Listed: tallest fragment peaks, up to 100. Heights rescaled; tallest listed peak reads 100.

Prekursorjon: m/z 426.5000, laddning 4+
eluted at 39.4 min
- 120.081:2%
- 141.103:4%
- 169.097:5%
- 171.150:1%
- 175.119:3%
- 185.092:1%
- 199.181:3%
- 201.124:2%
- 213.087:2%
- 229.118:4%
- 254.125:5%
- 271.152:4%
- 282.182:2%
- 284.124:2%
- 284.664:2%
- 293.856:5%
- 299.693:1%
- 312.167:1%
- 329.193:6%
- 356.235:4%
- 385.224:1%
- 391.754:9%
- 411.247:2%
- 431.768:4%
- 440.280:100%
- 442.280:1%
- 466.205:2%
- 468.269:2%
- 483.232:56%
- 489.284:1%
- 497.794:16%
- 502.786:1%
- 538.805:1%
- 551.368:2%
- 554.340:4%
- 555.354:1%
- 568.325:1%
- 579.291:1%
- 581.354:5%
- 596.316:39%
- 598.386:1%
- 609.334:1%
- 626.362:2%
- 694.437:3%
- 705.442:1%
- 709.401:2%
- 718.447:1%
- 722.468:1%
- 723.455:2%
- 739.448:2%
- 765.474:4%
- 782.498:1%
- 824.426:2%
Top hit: NRPDILDPALLRPGR
Est. probability: 35%
Other candidates: NRPDLLDPALLRPGR - 30%; NRPDIIDPAILRPGR - 30%
Fragment ions, taking the likeliest candidate:
141.103: internal PA-CO
169.097: internal PA
175.119: y(1)
185.092: internal PD-CO
201.124: internal DI-CO
213.087: internal PD
229.118: internal DI
254.125: b(2)-NH3
271.152: b(2)
282.182: internal PAL
284.124: internal DPA
293.856: y(8) 3+
299.693: y(5) 2+
312.167: y(3)-NH3
329.193: y(3)
356.235: y(6) 2+
391.754: y(7) 2+
431.768: y(8)-NH3 2+
440.280: y(8) 2+
466.205: b(4)-NH3
468.269: y(4)-NH3
483.232: b(4)
489.284: y(9)-NH3 2+
497.794: y(9) 2+
551.368: internal PALLR
554.340: y(10) 2+
568.325: precursor 3+
579.291: b(5)-NH3
581.354: y(5)-NH3
596.316: b(5)
694.437: y(6)-NH3
709.401: b(6)
765.474: y(7)-NH3
782.498: y(7)
824.426: b(7)

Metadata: Sample: Homo sapiens. Fragmentation | HCD.